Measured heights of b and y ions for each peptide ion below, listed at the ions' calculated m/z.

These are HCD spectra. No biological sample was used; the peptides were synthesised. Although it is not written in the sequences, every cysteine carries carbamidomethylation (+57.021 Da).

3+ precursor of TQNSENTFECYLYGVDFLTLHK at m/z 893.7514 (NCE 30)
147.113/0.08 "y1"
230.114/0.49 "b2"
284.172/0.20 "y2"
498.303/0.18 "y4"
596.822/0.18 "y10 2+"
611.388/0.07 "y5"
758.456/0.25 "y6"
873.483/0.31 "y7"
972.551/0.19 "y8"
1029.573/1.00 "y9"
1192.636/0.80 "y10"
1225.570/0.10 "y20 2+"
1305.720/0.31 "y11"
1628.814/0.07 "y13"

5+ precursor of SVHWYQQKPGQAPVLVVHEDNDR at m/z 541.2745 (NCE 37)
175.119/0.39 "y1"
187.108/0.05 "b2"
290.146/0.04 "y2"
324.167/0.74 "b3"
393.162/1.00 "y6 2+"
401.188/0.06 "b6 2+"
404.189/0.38 "y3"
404.537/0.03 "b10 3+"
431.558/0.17 "y11 3+"
442.696/0.46 "y7 2+"
492.231/0.25 "y8 2+"
510.246/0.37 "b4"
519.216/0.29 "y4"
548.773/0.55 "y9 2+"
549.281/0.33 "y15 3+"
577.791/0.04 "b9 2+"
598.307/0.21 "y10 2+"
606.301/0.09 "b10 2+"
646.833/0.22 "y11 2+"
648.258/0.63 "y5"
670.331/0.07 "b11 2+"
673.309/0.20 "b5"
682.352/0.02 "y12 2+"
705.849/0.09 "b12 2+"
785.317/0.86 "y6"
801.368/0.15 "b6"
823.418/0.03 "y15 2+"
884.386/0.58 "y7"
929.426/0.17 "b7"
983.454/0.26 "y8"
1057.521/0.04 "b8"
1096.538/0.15 "y9"
1195.607/0.03 "y10"
1292.659/0.04 "y11"

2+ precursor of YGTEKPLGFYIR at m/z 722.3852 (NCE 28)
175.119/0.08 "y1"
221.092/0.05 "b2"
288.203/0.01 "y2"
322.140/0.08 "b3"
433.250/0.01 "y7 2+"
451.182/0.11 "b4"
451.266/0.03 "y3"
497.298/0.07 "y8 2+"
561.819/0.03 "y9 2+"
579.277/0.08 "b5"
598.335/0.01 "y4"
612.343/0.08 "y10 2+"
640.854/0.08 "y11 2+"
655.356/0.06 "y5"
768.440/0.03 "y6"
789.414/0.02 "b7"
846.436/0.01 "b8"
865.493/1.00 "y7"
993.588/0.12 "y8"
1122.631/0.03 "y9"
1156.567/0.01 "b10"
1269.651/0.01 "b11"

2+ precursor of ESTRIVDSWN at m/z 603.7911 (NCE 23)
133.061/1.00 "y1"
217.082/0.02 "b2"
294.161/0.01 "b5 2+"
319.140/0.27 "y2"
401.209/0.01 "b7 2+"
406.172/0.09 "y3"
444.725/0.04 "b8 2+"
445.230/0.02 "y7 2+"
474.231/0.07 "b4"
521.199/0.10 "y4"
537.764/0.20 "b9 2+"
587.315/0.08 "b5"
620.267/0.04 "y5"
686.383/0.34 "b6"
733.352/0.02 "y6"
801.410/0.33 "b7"
888.442/0.67 "b8"
889.453/0.23 "y7"
990.500/0.03 "y8"
1074.521/0.94 "b9"
1077.532/0.01 "y9"

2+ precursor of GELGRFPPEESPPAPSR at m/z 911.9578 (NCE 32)
175.119/0.41 "y1"
187.071/0.08 "b2"
359.204/0.14 "y3"
513.278/0.27 "b5"
556.772/0.07 "b10 2+"
582.288/0.37 "y11 2+"
600.288/0.06 "b11 2+"
624.346/0.31 "y6"
660.346/0.18 "b6"
711.378/0.46 "y7"
762.384/0.08 "y14 2+"
818.926/1.00 "y15 2+"
840.421/0.27 "y8"
883.447/0.08 "y16 2+"
969.464/0.07 "y9"
983.495/0.15 "b9"
1066.516/0.21 "y10"
1112.537/0.28 "b10"
1163.569/0.91 "y11"
1199.569/0.25 "b11"
1310.638/0.29 "y12"
1464.712/0.12 "b14"

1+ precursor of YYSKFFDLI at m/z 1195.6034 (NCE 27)
689.329/0.95 "b5"
782.445/0.41 "y6"
836.398/0.75 "b6"
869.477/0.30 "y7"
951.425/0.79 "b7"
1064.509/1.00 "b8"

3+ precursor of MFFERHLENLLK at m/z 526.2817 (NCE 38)
147.113/1.00 "y1"
244.166/0.02 "y4 2+"
260.197/0.58 "y2"
279.116/0.31 "b2"
373.281/0.11 "y3"
424.697/0.14 "b6 2+"
426.185/0.04 "b3"
433.758/0.03 "y7 2+"
481.239/0.16 "b7 2+"
487.324/0.16 "y4"
511.809/0.08 "y8 2+"
545.761/0.37 "b8 2+"
555.227/0.01 "b4"
576.330/0.12 "y9 2+"
602.782/0.86 "b9 2+"
616.366/0.18 "y5"
649.864/0.59 "y10 2+"
659.324/0.06 "b10 2+"
711.328/0.13 "b5"
723.399/0.46 "y11 2+"
729.451/0.09 "y6"
848.387/0.21 "b6"
866.509/0.07 "y7"
961.471/0.06 "b7"
1090.514/0.05 "b8"
1151.653/0.02 "y9"
1204.557/0.10 "b9"
1317.641/0.03 "b10"

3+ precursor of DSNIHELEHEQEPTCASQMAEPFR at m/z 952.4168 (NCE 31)
175.119/0.20 "y1"
203.066/0.10 "b2"
284.130/0.01 "b5 2+"
317.109/0.43 "b3"
322.187/0.02 "y2"
419.240/0.95 "y3"
430.193/0.16 "b4"
538.244/0.30 "b9 2+"
548.283/0.24 "y4"
567.252/0.30 "b5"
598.763/0.02 "y10 2+"
602.765/0.37 "b10 2+"
619.320/0.42 "y5"
649.287/0.03 "y11 2+"
666.794/0.49 "b11 2+"
696.295/0.37 "b6"
697.813/0.26 "y12 2+"
731.316/0.64 "b12 2+"
750.360/0.44 "y6"
762.334/0.02 "y13 2+"
779.842/0.09 "b13 2+"
809.379/0.21 "b7"
830.366/0.06 "b14 2+"
878.419/0.26 "y7"
938.421/0.41 "b8"
945.900/0.04 "b16 2+"
959.415/0.08 "y16 2+"
965.451/0.64 "y8"
1023.936/0.01 "y17 2+"
1036.488/0.42 "y9"
1053.445/0.03 "b18 2+"
1075.480/0.16 "b9"
1080.478/0.03 "y18 2+"
1144.999/0.05 "y19 2+"
1196.519/0.38 "y10"
1204.523/0.21 "b10"
1213.529/0.16 "y20 2+"
1219.005/0.02 "b21 2+"
1297.566/0.21 "y11"
1332.582/0.13 "b11"
1394.619/1.00 "y12"
1461.624/0.27 "b12"
1523.662/0.16 "y13"
1651.720/0.06 "y14"
1780.763/0.03 "y15"
1917.822/0.02 "y16"

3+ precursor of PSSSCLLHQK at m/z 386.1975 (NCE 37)
147.113/0.17 "y1"
185.092/0.35 "b2"
206.619/0.08 "y3 2+"
263.161/0.02 "y4 2+"
272.124/0.19 "b3"
275.171/0.50 "y2"
319.703/0.01 "y5 2+"
359.156/0.14 "b4"
399.718/0.06 "y6 2+"
412.230/1.00 "y3"
443.234/0.03 "y7 2+"
486.750/0.01 "y8 2+"
519.187/0.10 "b5"
525.314/0.34 "y4"
632.271/0.02 "b6"
638.398/0.17 "y5"
798.429/0.09 "y6"
885.461/0.07 "y7"
972.493/0.01 "y8"

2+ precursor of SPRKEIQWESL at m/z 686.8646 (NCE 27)
132.102/0.05 "y1"
219.134/0.14 "y2"
341.193/0.04 "b3"
348.177/0.03 "y3"
420.240/0.02 "b7 2+"
469.288/0.02 "b4"
513.280/0.23 "b8 2+"
534.256/0.09 "y4"
577.801/1.00 "b9 2+"
594.822/0.02 "y9 2+"
598.331/0.11 "b5"
621.317/0.46 "b10 2+"
643.349/0.02 "y10 2+"
662.314/0.05 "y5"
711.415/0.18 "b6"
839.473/0.38 "b7"
1025.553/0.16 "b8"
1154.595/0.14 "b9"

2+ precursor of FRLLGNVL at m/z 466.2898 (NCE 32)
132.102/0.29 "y1"
231.170/0.05 "y2"
294.187/0.01 "b5 2+"
304.177/0.04 "b2"
351.208/0.01 "b6 2+"
400.742/0.02 "b7 2+"
417.261/0.03 "b3"
530.345/0.10 "b4"
587.366/0.11 "b5"
701.409/1.00 "b6"
800.478/0.16 "b7"

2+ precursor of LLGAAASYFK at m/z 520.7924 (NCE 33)
147.113/0.15 "y1"
227.175/0.28 "b2"
284.197/0.11 "b3"
294.181/0.10 "y2"
457.245/0.07 "y3"
544.277/0.08 "y4"
615.314/0.08 "y5"
686.351/0.16 "y6"
757.388/0.07 "y7"
814.409/1.00 "y8"
927.493/0.18 "y9"

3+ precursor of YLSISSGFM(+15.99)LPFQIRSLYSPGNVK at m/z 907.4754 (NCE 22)
147.113/0.02 "y1"
277.155/0.36 "b2"
364.187/0.25 "b3"
477.271/0.07 "b4"
560.809/0.06 "y10 2+"
564.303/0.08 "b5"
617.351/0.02 "y11 2+"
651.335/0.03 "b6"
754.915/0.03 "y13 2+"
803.441/0.43 "y14 2+"
855.425/0.04 "b8"
859.983/0.14 "y15 2+"
878.958/0.04 "b15 2+"
933.501/0.21 "y16 2+"
1007.035/0.14 "y17 2+"
1035.546/0.43 "y18 2+"
1079.062/0.46 "y19 2+"
1115.544/0.04 "b10"
1122.578/1.00 "y20 2+"
1179.120/0.17 "y21 2+"
1222.636/0.55 "y22 2+"

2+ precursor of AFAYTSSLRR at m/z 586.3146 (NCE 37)
175.119/0.50 "y1"
219.113/1.00 "b2"
290.150/0.43 "b3"
309.688/0.03 "y5 2+"
331.220/0.02 "y2"
360.212/0.06 "y6 2+"
441.743/0.17 "y7 2+"
444.304/0.01 "y3"
453.213/0.02 "b4"
477.262/0.28 "y8 2+"
531.336/0.05 "y4"
550.796/0.21 "y9 2+"
554.261/0.01 "b5"
618.368/0.12 "y5"
719.416/0.20 "y6"
882.479/0.12 "y7"
953.516/0.12 "y8"
997.510/0.08 "b9"
1100.585/0.01 "y9"